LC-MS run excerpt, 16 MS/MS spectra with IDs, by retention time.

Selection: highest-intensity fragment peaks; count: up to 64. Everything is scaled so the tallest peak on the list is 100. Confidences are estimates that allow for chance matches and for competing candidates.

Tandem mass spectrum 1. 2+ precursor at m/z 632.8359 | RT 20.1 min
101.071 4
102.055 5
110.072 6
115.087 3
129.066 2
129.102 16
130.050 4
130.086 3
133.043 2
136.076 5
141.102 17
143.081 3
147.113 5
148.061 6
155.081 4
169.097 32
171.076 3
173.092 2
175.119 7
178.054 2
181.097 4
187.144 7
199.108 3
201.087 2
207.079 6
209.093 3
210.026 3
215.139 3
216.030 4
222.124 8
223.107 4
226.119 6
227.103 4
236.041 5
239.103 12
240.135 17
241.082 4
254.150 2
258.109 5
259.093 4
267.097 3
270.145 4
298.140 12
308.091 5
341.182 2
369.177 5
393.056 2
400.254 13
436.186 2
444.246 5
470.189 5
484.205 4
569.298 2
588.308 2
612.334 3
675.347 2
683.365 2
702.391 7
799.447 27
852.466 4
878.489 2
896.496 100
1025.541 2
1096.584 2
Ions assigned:
- 175.119: y1
- 702.391: y7
- 799.447: y8
- 896.496: y9
- 1025.541: y10
- 1096.584: y11
- 169.097: b2
- 240.135: b3
- 369.177: b4
- 878.489: y9-H2O
- 588.308: y12-H2O++
- 222.124: b3-H2O
- 141.102: a2
- 341.182: a4
- 115.087: int. AA-CO
- 143.081: int. AA
- 155.081: int. AT-H2O
- 173.092: int. AT
- 199.108: int. EP-CO
- 201.087: int. AE
- 209.093: int. EP-H2O
- 227.103: int. EP
- 270.145: int. PAT
- 298.140: int. PAE
- 102.055: imm E
Suggested sequence: APAEPPATNVAAR
ID confidence: near certain, 99%
PTMs: none; Precursor neutral mass: 1263.657 Da

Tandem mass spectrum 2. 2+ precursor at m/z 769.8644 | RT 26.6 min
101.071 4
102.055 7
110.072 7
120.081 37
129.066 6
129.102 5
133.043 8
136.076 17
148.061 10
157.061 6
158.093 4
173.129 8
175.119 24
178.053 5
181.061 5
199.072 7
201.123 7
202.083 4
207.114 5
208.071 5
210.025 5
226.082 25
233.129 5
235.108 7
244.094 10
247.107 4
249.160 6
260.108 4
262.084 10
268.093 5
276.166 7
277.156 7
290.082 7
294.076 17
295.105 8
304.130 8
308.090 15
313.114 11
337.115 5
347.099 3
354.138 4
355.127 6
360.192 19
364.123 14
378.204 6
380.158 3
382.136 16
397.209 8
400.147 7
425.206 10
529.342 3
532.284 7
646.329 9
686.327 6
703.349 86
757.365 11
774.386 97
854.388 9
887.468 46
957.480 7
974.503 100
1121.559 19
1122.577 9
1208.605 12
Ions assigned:
- 175.119: y1
- 276.166: y2
- 532.284: y4
- 646.329: y5
- 703.349: y6
- 774.386: y7
- 887.468: y8
- 974.503: y9
- 1208.605: y11
- 244.094: b2
- 158.093: y1-NH3
- 686.327: y6-NH3
- 757.365: y7-NH3
- 957.480: y9-NH3
- 226.082: b2-H2O
- 313.114: b3-H2O
- 400.147: b4-H2O
- 102.055: a1
- 129.066: int. AG
- 173.129: int. SL-CO
- 201.123: int. SL
- 202.083: int. NS
- 207.114: int. SF-CO
- 235.108: int. SF
- 101.071: imm Q
- 120.081: imm F
Suggested sequence: ENSSFSLAGNQQTR
ID confidence: near certain, 99%
PTMs: none; Precursor neutral mass: 1537.714 Da

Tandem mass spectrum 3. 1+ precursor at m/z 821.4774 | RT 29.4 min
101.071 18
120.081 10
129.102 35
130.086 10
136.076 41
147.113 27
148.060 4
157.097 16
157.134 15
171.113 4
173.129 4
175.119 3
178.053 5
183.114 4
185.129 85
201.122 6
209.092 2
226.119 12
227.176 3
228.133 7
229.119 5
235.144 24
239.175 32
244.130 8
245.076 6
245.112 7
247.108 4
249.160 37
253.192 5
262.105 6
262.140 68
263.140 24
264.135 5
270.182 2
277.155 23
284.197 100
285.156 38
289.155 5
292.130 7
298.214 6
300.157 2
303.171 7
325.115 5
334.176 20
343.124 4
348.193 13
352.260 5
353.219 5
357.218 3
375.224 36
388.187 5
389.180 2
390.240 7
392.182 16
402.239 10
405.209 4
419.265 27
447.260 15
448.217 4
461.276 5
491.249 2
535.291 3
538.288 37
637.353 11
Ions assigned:
- 147.113: y1
- 262.140: y2
- 375.224: y3
- 538.288: y4
- 637.353: y5
- 185.129: b2
- 284.197: b3
- 447.260: b4
- 129.102: y1-H2O
- 244.130: y2-H2O
- 157.134: a2
- 419.265: a4
- 171.113: int. AV
- 201.122: int. ID-CO
- 229.119: int. ID
- 235.144: int. VY-CO
- 249.160: int. YI-CO
- 263.140: int. VY
- 277.155: int. YI
- 334.176: int. AVY
- 392.182: int. YID
- 491.249: int. VYID
- 136.076: imm Y
Suggested sequence: LAVYIDK
ID confidence: near certain, 99%
PTMs: none; Precursor neutral mass: 820.470 Da

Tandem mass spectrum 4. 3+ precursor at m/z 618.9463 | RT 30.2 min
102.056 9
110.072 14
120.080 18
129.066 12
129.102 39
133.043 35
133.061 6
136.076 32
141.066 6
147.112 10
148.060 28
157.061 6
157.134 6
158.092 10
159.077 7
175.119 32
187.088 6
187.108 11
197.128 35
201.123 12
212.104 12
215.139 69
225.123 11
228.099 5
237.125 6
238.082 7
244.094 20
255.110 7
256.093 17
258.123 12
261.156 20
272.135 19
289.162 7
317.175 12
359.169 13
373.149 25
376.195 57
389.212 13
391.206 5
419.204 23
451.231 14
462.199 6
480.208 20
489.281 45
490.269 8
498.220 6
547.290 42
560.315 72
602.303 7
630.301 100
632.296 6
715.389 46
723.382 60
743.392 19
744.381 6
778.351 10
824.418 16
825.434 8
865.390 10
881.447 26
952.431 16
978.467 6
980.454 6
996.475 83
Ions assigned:
- 147.112: y1
- 261.156: y2
- 389.212: y4
- 490.269: y5
- 547.290: y6
- 778.351: y8
- 865.390: y9
- 952.431: y10
- 272.135: b2
- 419.204: b3
- 630.301: b5
- 743.392: b6
- 129.102: y1-H2O
- 237.125: y5-NH3++
- 255.110: b2-NH3
- 391.206: a3
- 602.303: a5
- 715.389: a6
- 359.169: int. FPN
- 120.080: imm F
- 133.043: imm C(cam)
Suggested sequence: DRFPNLC(cam)SSC(cam)AGTGANK
ID confidence: near certain, 99%
PTMs: carbamidomethylation on C7 and carbamidomethylation on C10; Precursor neutral mass: 1853.817 Da

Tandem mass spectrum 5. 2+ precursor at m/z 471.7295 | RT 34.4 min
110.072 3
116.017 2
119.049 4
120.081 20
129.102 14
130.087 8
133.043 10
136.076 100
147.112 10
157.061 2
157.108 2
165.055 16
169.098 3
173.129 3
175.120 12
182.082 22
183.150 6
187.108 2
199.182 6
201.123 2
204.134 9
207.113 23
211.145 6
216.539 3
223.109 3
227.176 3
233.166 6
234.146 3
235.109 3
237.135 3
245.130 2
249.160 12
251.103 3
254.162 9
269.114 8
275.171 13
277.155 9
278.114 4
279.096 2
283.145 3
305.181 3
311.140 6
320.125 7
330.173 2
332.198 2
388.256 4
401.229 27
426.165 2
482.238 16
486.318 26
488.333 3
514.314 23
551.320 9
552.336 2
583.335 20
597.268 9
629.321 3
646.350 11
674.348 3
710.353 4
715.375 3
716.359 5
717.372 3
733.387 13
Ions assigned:
- 182.082: y1
- 269.114: y2
- 254.162: b2
- 401.229: b3
- 514.314: b4
- 674.348: b5
- 251.103: y2-H2O
- 237.135: b2-NH3
- 486.318: a4
- 646.350: a5
- 120.081: imm F
- 133.043: imm C(cam)
- 136.076: imm Y
Suggested sequence: RPFIC(cam)SY
ID confidence: very likely, 95%
PTMs: carbamidomethylation on C5; Precursor neutral mass: 941.444 Da

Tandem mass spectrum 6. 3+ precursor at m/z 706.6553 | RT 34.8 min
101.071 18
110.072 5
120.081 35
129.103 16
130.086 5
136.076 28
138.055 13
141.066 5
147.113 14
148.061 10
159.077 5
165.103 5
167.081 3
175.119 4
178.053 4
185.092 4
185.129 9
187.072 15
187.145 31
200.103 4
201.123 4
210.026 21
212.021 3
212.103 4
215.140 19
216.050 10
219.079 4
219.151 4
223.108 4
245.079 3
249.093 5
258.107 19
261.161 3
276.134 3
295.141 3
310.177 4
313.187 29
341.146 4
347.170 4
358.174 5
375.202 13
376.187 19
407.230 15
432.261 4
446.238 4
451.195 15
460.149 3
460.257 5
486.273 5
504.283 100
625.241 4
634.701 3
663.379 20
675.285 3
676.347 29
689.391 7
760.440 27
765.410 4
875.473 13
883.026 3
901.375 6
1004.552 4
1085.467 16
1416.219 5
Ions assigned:
- 147.113: y1
- 310.177: y2
- 407.230: y3
- 504.283: y4
- 689.391: y6
- 760.440: y7
- 875.473: y8
- 187.072: b2
- 258.107: b3
- 129.103: y1-H2O
- 130.086: y1-NH3
- 486.273: y4-H2O
- 341.146: b4-CH4SO
- 159.077: a2
- 358.174: int. PPY
- 120.081: imm F
- 136.076: imm Y
Suggested sequence: ADAM(ox)TLDGGTM(ox)FDAGKPPYK
ID confidence: very likely, 90%
PTMs: oxidation on M4 and oxidation on M11; Precursor neutral mass: 2116.944 Da

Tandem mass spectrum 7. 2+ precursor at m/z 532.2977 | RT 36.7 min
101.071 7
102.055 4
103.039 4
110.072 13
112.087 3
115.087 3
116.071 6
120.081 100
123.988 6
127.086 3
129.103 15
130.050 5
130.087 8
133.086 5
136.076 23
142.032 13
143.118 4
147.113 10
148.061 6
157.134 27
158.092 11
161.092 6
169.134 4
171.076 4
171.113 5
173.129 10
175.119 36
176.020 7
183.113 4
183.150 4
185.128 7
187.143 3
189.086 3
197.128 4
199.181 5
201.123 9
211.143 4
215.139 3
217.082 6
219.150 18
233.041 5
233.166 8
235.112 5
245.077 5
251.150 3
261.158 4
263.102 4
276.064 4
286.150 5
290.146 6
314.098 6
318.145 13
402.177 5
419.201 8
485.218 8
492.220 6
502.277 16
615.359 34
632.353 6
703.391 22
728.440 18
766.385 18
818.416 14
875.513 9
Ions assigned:
- 175.119: y1
- 502.277: y4
- 615.359: y5
- 728.440: y6
- 875.513: y7
- 189.086: b2
- 158.092: y1-NH3
- 286.150: y2-NH3
- 171.076: b2-H2O
- 318.145: b3-H2O
- 161.092: a2
- 101.071: imm Q
- 112.087: imm R-NH3
- 120.081: imm F
Suggested sequence: TSFLLAQQR
ID confidence: near certain, 99%
PTMs: none; Precursor neutral mass: 1062.581 Da

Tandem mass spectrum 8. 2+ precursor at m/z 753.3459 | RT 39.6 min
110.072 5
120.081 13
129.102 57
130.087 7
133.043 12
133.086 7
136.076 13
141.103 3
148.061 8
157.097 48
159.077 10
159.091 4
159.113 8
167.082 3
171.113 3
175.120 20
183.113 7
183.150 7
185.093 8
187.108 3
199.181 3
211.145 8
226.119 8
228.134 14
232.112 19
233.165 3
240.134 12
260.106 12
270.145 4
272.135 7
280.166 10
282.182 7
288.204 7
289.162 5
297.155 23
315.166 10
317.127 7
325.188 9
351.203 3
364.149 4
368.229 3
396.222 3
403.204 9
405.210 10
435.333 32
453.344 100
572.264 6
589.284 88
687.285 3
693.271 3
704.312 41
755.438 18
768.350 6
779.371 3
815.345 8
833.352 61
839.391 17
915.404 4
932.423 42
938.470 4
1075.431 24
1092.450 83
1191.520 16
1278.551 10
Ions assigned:
- 175.120: y1
- 289.162: y2
- 403.204: y3
- 589.284: y4
- 704.312: y5
- 833.352: y6
- 932.423: y7
- 1092.450: y8
- 1191.520: y9
- 1278.551: y10
- 157.097: b2
- 228.134: b3
- 315.166: b4
- 272.135: y2-NH3
- 572.264: y4-NH3
- 687.285: y5-NH3
- 815.345: y6-H2O
- 915.404: y7-NH3
- 1075.431: y8-NH3
- 297.155: b4-H2O
- 396.222: b5-H2O
- 129.102: a2
- 159.077: int. AS
- 159.113: int. SV-CO
- 171.113: int. VA
- 187.108: int. SV
- 232.112: int. VC(cam)-CO
- 260.106: int. VC(cam)
- 133.043: imm C(cam)
- 159.091: imm W
Suggested sequence: GVASVC(cam)VEDWNNR
ID confidence: near certain, 99%
PTMs: carbamidomethylation on C6; Precursor neutral mass: 1504.677 Da

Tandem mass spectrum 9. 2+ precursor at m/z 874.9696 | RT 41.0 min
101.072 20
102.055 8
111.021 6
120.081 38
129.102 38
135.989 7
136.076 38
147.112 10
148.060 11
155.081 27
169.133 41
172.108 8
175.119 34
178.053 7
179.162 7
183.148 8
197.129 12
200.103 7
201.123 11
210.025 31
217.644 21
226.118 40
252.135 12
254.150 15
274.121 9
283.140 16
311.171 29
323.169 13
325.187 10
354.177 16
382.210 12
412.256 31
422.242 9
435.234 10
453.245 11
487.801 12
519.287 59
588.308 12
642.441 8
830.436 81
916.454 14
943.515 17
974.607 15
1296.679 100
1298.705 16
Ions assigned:
- 175.119: y1
- 519.287: y5
- 830.436: y8
- 943.515: y9
- 1296.679: y13
- 226.118: b3
- 325.187: b4
- 382.210: b5
- 453.245: b6
- 435.234: b6-H2O
- 101.072: a2
- 155.081: int. GP
- 169.133: int. PV-CO
- 172.108: int. QA-CO
- 197.129: int. PV
- 200.103: int. QA
- 201.123: int. SI
- 254.150: int. GPV
- 283.140: int. PGQ
- 311.171: int. GPVG
- 354.177: int. APGQ
- 422.242: int. PVGAP
Suggested sequence: AGPVGAPGQALPVDSGSIR
ID confidence: very likely, 90%
PTMs: none; Precursor neutral mass: 1747.925 Da

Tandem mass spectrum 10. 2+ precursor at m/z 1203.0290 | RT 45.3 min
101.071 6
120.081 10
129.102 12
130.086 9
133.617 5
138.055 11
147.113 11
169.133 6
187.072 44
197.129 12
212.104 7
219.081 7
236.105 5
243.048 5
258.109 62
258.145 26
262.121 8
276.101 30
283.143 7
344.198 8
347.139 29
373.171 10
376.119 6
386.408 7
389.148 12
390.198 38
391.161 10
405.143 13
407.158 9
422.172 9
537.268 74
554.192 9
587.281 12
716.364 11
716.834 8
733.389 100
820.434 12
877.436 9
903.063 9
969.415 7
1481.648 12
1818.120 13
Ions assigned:
- 147.113: y1
- 390.198: y3
- 537.268: y4
- 733.389: y6
- 877.436: y8
- 187.072: b2
- 258.109: b3
- 405.143: b4
- 129.102: y1-H2O
- 130.086: y1-NH3
- 258.145: y2-H2O
- 373.171: y3-NH3
- 716.364: y6-NH3
- 169.133: int. PV-CO
- 197.129: int. PV
- 219.081: int. AM(ox)
- 262.121: int. FN
- 276.101: int. M(ox)Q
- 344.198: int. PVF
- 347.139: int. AM(ox)Q
- 391.161: int. FNE
- 407.158: int. QYD
- 554.192: int. M(ox)QYD
- 587.281: int. PVFNE
- 101.071: imm Q
- 120.081: imm F
Suggested sequence: GEAM(ox)QYDLSTTGGNSGSPVFNEK
ID confidence: very likely, 90%
PTMs: oxidation on M4; Precursor neutral mass: 2404.043 Da

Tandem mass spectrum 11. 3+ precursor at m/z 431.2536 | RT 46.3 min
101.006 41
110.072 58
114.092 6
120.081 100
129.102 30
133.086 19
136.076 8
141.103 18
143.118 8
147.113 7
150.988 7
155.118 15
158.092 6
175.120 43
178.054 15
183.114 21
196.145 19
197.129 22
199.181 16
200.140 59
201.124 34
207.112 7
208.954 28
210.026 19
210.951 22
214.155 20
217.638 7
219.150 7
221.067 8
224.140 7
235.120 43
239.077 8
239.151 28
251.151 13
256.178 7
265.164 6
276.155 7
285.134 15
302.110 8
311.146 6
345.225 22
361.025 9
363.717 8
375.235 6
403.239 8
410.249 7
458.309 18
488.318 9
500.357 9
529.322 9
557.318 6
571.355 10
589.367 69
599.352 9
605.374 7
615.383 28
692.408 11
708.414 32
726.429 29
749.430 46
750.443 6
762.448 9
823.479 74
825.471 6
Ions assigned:
- 175.120: y1
- 375.235: y3
- 726.429: y6
- 363.717: y6++
- 823.479: y7
- 158.092: y1-NH3
- 708.414: y6-H2O
- 403.239: y7-H2O++
- 762.448: b7-H2O
- 199.181: a2
- 110.072: imm H
Suggested sequence: LLQNPITHSLR
ID confidence: very likely, 90%
PTMs: none; Precursor neutral mass: 1290.739 Da

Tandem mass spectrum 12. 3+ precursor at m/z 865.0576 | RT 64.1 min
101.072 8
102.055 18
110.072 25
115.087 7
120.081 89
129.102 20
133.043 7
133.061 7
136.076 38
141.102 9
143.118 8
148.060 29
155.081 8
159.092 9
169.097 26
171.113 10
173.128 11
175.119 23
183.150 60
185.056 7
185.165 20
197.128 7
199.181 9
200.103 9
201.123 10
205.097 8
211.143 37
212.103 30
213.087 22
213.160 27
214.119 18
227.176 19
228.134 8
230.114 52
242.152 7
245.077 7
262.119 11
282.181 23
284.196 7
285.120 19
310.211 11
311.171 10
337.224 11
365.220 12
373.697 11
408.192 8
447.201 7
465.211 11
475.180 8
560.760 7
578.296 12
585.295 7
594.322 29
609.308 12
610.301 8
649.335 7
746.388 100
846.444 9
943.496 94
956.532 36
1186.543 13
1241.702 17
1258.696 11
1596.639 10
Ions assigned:
- 408.192: y3
- 465.211: y4
- 578.296: y5
- 649.335: y6
- 746.388: y7
- 373.697: y7++
- 956.532: y9
- 213.160: b2
- 284.196: b3
- 129.102: y1-H2O
- 447.201: y4-H2O
- 185.165: a2
- 242.152: int. AIG
- 282.181: int. LAP
- 475.180: int. PDFD
- 102.055: imm E
- 120.081: imm F
- 133.043: imm C(cam)
Suggested sequence: VLAPDFDDEFDDEEPLPAIGTC(cam)K
ID confidence: very likely, 90%
PTMs: carbamidomethylation on C22; Precursor neutral mass: 2592.151 Da

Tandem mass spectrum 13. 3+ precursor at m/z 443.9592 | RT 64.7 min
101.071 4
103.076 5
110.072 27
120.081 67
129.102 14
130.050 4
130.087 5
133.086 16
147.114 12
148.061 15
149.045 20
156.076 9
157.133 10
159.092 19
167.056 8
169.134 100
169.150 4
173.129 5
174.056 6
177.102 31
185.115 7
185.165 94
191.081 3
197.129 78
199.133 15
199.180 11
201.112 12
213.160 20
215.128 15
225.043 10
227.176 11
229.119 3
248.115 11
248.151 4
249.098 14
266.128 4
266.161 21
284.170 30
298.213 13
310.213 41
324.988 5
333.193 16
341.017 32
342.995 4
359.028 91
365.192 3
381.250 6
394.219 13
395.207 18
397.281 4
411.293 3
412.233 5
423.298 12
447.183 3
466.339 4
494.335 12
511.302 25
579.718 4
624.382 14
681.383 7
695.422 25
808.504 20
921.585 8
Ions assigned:
- 147.114: y1
- 284.170: y2
- 412.233: y3
- 511.302: y4
- 624.382: y5
- 695.422: y6
- 808.504: y7
- 921.585: y8
- 213.160: b2
- 310.213: b3
- 129.102: y1-H2O
- 130.087: y1-NH3
- 266.161: y2-H2O
- 394.219: y3-H2O
- 395.207: y3-NH3
- 185.165: a2
- 298.213: int. LLA
- 365.192: int. VQH
- 397.281: int. VLLA
- 423.298: int. PVLL
- 494.335: int. PVLLA
- 101.071: imm Q
- 110.072: imm H
Suggested sequence: LVPVLLAIVQHK
ID confidence: near certain, 99%
PTMs: none; Precursor neutral mass: 1328.856 Da

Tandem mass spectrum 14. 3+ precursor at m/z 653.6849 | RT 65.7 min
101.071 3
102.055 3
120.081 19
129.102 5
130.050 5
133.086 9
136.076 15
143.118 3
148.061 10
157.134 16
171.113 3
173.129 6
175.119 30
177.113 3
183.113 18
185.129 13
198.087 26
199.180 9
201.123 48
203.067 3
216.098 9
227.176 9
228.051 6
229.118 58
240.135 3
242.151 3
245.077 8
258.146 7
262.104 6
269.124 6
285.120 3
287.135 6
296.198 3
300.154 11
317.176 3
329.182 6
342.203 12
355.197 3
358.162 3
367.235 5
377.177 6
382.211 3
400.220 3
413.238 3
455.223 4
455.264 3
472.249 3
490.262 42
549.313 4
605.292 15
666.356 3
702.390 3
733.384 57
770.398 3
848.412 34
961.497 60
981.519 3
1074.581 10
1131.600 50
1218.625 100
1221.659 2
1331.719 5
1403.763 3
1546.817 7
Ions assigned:
- 175.119: y1
- 377.177: y3
- 490.262: y4
- 605.292: y5
- 733.384: y6
- 848.412: y7
- 961.497: y8
- 1074.581: y9
- 1131.600: y10
- 1218.625: y11
- 1331.719: y12
- 666.356: y12++
- 1546.817: y15
- 229.118: b2
- 342.203: b3
- 413.238: b4
- 472.249: y4-H2O
- 201.123: a2
- 143.118: int. GI-CO
- 157.134: int. LA-CO
- 171.113: int. GI
- 185.129: int. LA
- 198.087: int. AGS-H2O
- 199.180: int. IL-CO
- 203.067: int. SD
- 216.098: int. AGS
- 227.176: int. IL
- 240.135: int. LSG-H2O
- 242.151: int. LAG
- 258.146: int. LSG
- 287.135: int. AGSA
- 300.154: int. DLA
- 329.182: int. LAGS
Suggested sequence: IDLAGSALSGILDKDLSDR
ID confidence: near certain, 99%
PTMs: none; Precursor neutral mass: 1958.033 Da

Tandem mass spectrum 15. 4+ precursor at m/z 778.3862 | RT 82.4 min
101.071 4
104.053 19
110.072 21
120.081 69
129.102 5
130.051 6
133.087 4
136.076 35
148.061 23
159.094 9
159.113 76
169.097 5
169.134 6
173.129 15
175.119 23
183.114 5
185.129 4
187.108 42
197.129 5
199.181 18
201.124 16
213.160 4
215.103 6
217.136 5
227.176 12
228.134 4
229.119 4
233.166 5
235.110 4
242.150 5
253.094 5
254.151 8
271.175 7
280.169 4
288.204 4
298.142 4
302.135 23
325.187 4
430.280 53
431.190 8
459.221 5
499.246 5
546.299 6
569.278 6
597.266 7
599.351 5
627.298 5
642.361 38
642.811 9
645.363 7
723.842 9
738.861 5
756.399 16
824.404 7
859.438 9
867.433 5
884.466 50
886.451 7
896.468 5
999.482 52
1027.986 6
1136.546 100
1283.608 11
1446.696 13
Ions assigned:
- 175.119: y1
- 288.204: y2
- 430.280: y4
- 642.361: y6
- 756.399: y7
- 884.466: y8
- 999.482: y9
- 1136.546: y10
- 1283.608: y11
- 1446.696: y12
- 723.842: y12++
- 187.108: b2
- 302.135: b3
- 271.175: y2-NH3
- 867.433: y8-NH3
- 169.097: b2-H2O
- 159.113: a2
- 173.129: int. VT-CO
- 183.114: int. VT-H2O
- 185.129: int. AL
- 199.181: int. LL-CO
- 201.124: int. VT
- 215.103: int. VD
- 227.176: int. LL
- 253.094: int. HD
- 101.071: imm Q
- 104.053: imm M
- 110.072: imm H
- 120.081: imm F
- 136.076: imm Y
Suggested sequence: SVDVTNTTFLLMAASIYFHDQNPDAALR
ID confidence: very likely, 90%
PTMs: none; Precursor neutral mass: 3109.516 Da

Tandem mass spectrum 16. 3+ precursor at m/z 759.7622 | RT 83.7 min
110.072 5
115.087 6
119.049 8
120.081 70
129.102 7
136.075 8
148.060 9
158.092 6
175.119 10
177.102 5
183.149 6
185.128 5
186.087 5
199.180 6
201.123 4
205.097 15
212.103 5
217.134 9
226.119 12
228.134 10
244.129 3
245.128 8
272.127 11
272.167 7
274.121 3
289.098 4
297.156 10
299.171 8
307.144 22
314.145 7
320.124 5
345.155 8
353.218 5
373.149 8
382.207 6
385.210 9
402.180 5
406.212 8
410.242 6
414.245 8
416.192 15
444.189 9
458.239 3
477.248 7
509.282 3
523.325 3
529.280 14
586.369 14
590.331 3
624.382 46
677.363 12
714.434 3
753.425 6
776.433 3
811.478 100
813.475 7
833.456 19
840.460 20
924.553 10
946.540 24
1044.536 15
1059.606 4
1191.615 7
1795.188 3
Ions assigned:
- 175.119: y1
- 586.369: y5
- 714.434: y6
- 811.478: y7
- 924.553: y8
- 272.127: b3
- 385.210: b4
- 158.092: y1-NH3
- 244.129: a3
- 297.156: int. PQA
- 299.171: int. AIN
- 402.180: int. LC(cam)Q
- 410.242: int. LPQA
Suggested sequence: DGVLLC(cam)QLLNNLLPQAINLR
ID confidence: very likely, 90%
PTMs: carbamidomethylation on C6; Precursor neutral mass: 2276.265 Da
Probable second peptide in the scan: FGANAILGVSLAVC(cam)K, 2+, precursor 760.42. Ions: b2 205.097, y2 307.144, y3 406.212, y4 477.248, y6 677.363, y7 776.433, y8 833.456, y9 946.540

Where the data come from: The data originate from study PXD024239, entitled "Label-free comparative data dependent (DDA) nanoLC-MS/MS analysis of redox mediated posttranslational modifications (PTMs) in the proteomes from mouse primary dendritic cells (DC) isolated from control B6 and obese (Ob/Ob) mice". The origin of the sample is Mus musculus. The study asks whether obesity and type 2 diabetes-like metabolic conditions increase glycation, glycoxidation and carbonylation of proteins in antigen presenting cells. Dendritic cells were isolated from leptin-deficient Ob/Ob mice and age-matched C57BL/6 controls in biological triplicates, and label-free bottom-up proteomics mapped redox-mediated post-translational modifications. Enzyme used for proteolysis: trypsin. The data come from Q Exactive HF.